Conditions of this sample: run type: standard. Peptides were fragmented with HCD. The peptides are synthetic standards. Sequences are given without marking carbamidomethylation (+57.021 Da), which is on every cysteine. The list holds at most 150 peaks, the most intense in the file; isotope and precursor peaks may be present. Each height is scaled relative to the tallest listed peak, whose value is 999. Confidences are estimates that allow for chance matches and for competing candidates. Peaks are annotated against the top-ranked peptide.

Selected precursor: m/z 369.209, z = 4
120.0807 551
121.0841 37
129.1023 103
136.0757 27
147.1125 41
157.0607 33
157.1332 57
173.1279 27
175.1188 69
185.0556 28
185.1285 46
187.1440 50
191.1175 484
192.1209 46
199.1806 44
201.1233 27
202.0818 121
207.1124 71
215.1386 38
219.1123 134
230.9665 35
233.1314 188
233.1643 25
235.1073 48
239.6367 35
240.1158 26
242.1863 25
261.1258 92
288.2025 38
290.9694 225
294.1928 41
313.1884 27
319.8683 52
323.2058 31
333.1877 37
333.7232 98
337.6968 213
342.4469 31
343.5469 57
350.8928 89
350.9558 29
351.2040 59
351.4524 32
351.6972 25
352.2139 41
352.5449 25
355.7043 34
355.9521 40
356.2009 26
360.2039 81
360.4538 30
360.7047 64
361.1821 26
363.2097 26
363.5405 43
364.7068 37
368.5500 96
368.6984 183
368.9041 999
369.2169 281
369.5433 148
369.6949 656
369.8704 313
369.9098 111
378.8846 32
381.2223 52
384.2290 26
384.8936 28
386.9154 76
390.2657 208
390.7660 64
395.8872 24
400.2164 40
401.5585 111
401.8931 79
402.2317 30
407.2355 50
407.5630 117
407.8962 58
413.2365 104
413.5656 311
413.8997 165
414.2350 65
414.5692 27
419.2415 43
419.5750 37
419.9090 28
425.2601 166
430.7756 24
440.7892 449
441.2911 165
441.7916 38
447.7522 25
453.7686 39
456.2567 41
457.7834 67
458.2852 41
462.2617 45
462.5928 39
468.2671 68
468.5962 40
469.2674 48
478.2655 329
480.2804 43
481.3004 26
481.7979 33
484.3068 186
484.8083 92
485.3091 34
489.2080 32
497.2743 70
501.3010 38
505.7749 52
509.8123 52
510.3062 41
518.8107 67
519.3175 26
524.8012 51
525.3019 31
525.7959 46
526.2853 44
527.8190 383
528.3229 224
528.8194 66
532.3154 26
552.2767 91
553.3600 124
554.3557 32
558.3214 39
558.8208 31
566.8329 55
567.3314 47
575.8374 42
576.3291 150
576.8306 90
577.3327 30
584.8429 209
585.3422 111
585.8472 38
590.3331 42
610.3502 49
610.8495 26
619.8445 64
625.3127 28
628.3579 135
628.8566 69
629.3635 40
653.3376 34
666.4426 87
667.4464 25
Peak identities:
175.12,y1+ +R
288.20,y2+ +L
425.26,y3+ +H
553.36,y4+ +K
666.44,y5+ +I
333.72,y5++
390.27,y6++ +L
440.79,y7++ +T
294.19,y7+++
484.31,y8++ +S
323.21,y8+++
527.82,y9++ +S
352.21,y9+++
584.84,y10++ +N
628.36,y11++ +S
419.24,y11+++
468.27,y12+++ +F
351.45,y12++++
219.11,b2+ +AF
518.81,y9-H2O++
575.84,y10-H2O++
576.33,y10-NH3++
619.84,y11-NH3++
489.21,b5-H2O+
191.12,a2+
364.71,p-H2O++++
187.14,int(TL-CO)
202.08,int(SN)
207.11,int(FS-CO)
215.14,int(TL)
235.11,int(FS)
242.19,int(IK)
120.08,immonium F
121.08,immonium F 13C
192.12,a2+ 13C
352.54,y9+++ 13C
390.77,y6++ 13C
419.58,y11+++ 13C
419.91,y11+++ 13C2
441.29,y7++ 13C
441.79,y7++ 13C2
484.81,y8++ 13C
485.31,y8++ 13C2
528.32,y9++ 13C
528.82,y9++ 13C2
576.83,y10-NH3++ 13C
577.33,y10-NH3++ 13C2
585.34,y10++ 13C
585.85,y10++ 13C2
628.86,y11++ 13C
629.36,y11++ 13C2
667.45,y5+ 13C
Peptide candidates:
1. AFSNSSTLIKHLR [99%]
Modifications: none; Molecular formula: C65H108N20O19; Monoisotopic mass: 1472.8100 Da; Backbone bonds with an ion: 12 of 12; Order not fixed by the main ion series: none